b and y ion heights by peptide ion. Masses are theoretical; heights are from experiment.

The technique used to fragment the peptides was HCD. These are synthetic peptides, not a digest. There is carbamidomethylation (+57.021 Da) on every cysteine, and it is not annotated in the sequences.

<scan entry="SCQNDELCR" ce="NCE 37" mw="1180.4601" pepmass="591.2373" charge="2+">
<mass_to_charge>175.119 248.070 335.150 376.129 448.234 547.721 577.276 692.303 806.346 934.405</mass_to_charge>
<int>42 51 48 4 52 1 74 56 100 96</int>
<ion>"y1" "b2" "y2" "b3" "y3" "y8^2+" "y4" "y5" "y6" "y7"</ion>
</scan>

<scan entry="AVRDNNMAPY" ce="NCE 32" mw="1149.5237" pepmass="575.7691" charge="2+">
<mass_to_charge>182.081 279.134 335.667 350.171 670.327 801.367 872.404</mass_to_charge>
<int>3 100 3 4 14 16 65</int>
<ion>"y1" "y2" "b6^2+" "y3" "b6" "b7" "b8"</ion>
</scan>

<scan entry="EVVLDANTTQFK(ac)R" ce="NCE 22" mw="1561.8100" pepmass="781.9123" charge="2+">
<mass_to_charge>175.119 229.118 328.187 345.224 441.271 492.293 556.298 618.323 620.352 627.335 667.857 721.399 741.378 822.447 936.490 1007.527 1071.532 1122.554 1218.600 1235.638 1334.706</mass_to_charge>
<int>31 38 70 19 19 39 9 38 26 15 56 41 7 42 54 56 6 100 7 62 15</int>
<ion>"y1" "b2" "b3" "y2" "b4" "y3" "b5" "y10^2+" "y4" "b6" "y11^2+" "y5" "b7" "y6" "y7" "y8" "b10" "y9" "b11" "y10" "y11"</ion>
</scan>

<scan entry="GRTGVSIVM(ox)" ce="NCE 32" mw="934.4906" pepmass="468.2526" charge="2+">
<mass_to_charge>166.053 214.130 265.122 336.195 471.267 558.299 671.383 770.452</mass_to_charge>
<int>100 1 42 1 6 29 71 47</int>
<ion>"y1" "b2" "y2" "b7^2+" "b5" "b6" "b7" "b8"</ion>
</scan>

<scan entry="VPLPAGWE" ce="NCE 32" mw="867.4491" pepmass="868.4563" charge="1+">
<mass_to_charge>197.128 310.213 334.140 391.161 462.198 478.302 535.324 559.251 672.335 721.403 769.388</mass_to_charge>
<int>17 6 6 7 5 6 4 100 10 4 12</int>
<ion>"b2" "b3" "y2" "y3" "y4" "b5" "b6" "y5" "y6" "b7" "y7"</ion>
</scan>

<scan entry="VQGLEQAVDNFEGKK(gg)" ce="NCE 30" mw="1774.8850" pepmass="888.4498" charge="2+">
<mass_to_charge>228.134 261.156 285.156 389.251 398.240 446.272 527.282 575.315 625.312 655.341 689.833 722.383 726.378 746.376 774.886 825.446 836.426 838.916 940.473 951.453 1050.521 1054.516 1121.559 1201.585 1249.617 1330.627 1378.660 1491.744 1548.765</mass_to_charge>
<int>72 49 92 19 22 90 20 34 4 12 3 29 28 4 30 11 51 12 6 100 72 3 79 3 35 3 48 8 47</int>
<ion>"b2" "y1" "b3" "y2" "b4" "y3" "b5" "y4" "y10^2+" "b6" "y11^2+" "y5" "b7" "y12^2+" "y13^2+" "b8" "y6" "y14^2+" "b9" "y7" "y8" "b10" "y9" "b11" "y10" "b12" "y11" "y12" "y13"</ion>
</scan>

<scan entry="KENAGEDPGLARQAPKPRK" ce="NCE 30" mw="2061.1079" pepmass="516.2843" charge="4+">
<mass_to_charge>258.145 372.188 372.662 400.267 440.274 443.225 478.616 500.246 526.328 540.637 564.316 582.870 602.331 611.381 629.289 639.341 645.345 659.907 717.420 744.316 781.942 810.452 845.971 880.458 898.390</mass_to_charge>
<int>2 1 1 2 100 3 4 4 6 2 2 6 3 23 6 3 5 36 5 31 2 4 2 3 2</int>
<ion>"b2" "b3" "b7^2+" "y3" "y12^3+" "b4" "y13^3+" "b5" "y9^2+" "y15^3+" "y16^3+" "y10^2+" "y17^3+" "y11^2+" "b6" "b18^3+" "y18^3+" "y12^2+" "y13^2+" "b7" "y14^2+" "y15^2+" "y16^2+" "b17^2+" "b9"</ion>
</scan>

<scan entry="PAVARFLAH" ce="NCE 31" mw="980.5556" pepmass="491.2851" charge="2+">
<mass_to_charge>156.077 169.097 227.114 268.166 340.198 407.240 413.750 442.759 495.304 642.372 643.367 714.405 755.456 813.473 826.493 884.510</mass_to_charge>
<int>100 12 12 3 2 4 4 6 2 3 3 9 8 14 45 15</int>
<ion>"y1" "b2" "y2" "b3" "y3" "y7^2+" "b8^2+" "y8^2+" "b5" "b6" "y5" "y6" "b7" "y7" "b8" "y8"</ion>
</scan>

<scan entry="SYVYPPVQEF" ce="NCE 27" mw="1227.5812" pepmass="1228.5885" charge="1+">
<mass_to_charge>251.103 350.171 610.287 619.309 716.361 806.408 879.425 934.467 1063.510</mass_to_charge>
<int>2 4 2 3 100 3 7 2 1</int>
<ion>"b2" "b3" "b5" "y5" "y6" "b7" "y7" "b8" "b9"</ion>
</scan>

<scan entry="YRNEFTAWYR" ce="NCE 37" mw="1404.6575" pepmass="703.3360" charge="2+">
<mass_to_charge>175.119 320.172 338.182 434.215 441.709 524.262 534.749 563.257 595.299 621.804 696.346 710.326 811.373 843.415 882.410 972.457 1068.490 1086.500 1231.553</mass_to_charge>
<int>100 25 21 6 3 19 2 27 26 16 42 11 21 62 79 32 43 87 8</int>
<ion>"y1" "b2" "y2" "b3" "b7^2+" "y3" "b8^2+" "b4" "y4" "y9^2+" "y5" "b5" "b6" "y6" "b7" "y7" "b8" "y8" "b9"</ion>
</scan>

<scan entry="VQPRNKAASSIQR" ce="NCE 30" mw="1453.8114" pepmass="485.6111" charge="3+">
<mass_to_charge>175.119 228.134 503.294 565.823 590.326 614.349 661.363 678.379</mass_to_charge>
<int>1 8 1 1 4 100 3 6</int>
<ion>"y1" "b2" "y4" "y10^2+" "y5" "y11^2+" "y6" "y12^2+"</ion>
</scan>

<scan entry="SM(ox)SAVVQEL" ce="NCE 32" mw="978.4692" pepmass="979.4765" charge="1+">
<mass_to_charge>132.102 235.075 261.145 322.107 389.203 393.144 488.271 492.212 587.340 591.281 719.339 848.382</mass_to_charge>
<int>14 51 6 32 15 98 9 100 4 25 9 7</int>
<ion>"y1" "b2" "y2" "b3" "y3" "b4" "y4" "b5" "y5" "b6" "b7" "b8"</ion>
</scan>